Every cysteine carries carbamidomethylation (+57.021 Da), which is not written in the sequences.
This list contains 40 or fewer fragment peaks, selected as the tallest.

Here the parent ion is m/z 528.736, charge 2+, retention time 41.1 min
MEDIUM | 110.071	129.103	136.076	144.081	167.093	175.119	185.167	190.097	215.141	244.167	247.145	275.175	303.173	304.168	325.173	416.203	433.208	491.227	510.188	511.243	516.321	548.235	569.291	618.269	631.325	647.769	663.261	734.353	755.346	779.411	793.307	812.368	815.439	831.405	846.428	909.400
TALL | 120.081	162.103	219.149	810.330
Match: FVFDDEER
Probability: 99%
Formula: C47H65N11O17; Cleavages seen: 7 of 7; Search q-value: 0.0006; Residues the ladder does not order: none
Peak annotations:
- y1 +R, 175.119
- y2 +E, 304.168
- y3 +E, 433.208
- y4 +D, 548.235
- y5 +D, 663.261
- y6 +F, 810.330
- y7 +V, 909.400
- b2 +FV, 247.145
- y6-NH3, 793.307
- b4-H2O, 491.227
- a2, 219.149
- immonium F, 120.081

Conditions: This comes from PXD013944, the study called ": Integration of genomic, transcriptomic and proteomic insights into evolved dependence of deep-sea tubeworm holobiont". Digestion enzyme: trypsin. The data come from LTQ Orbitrap.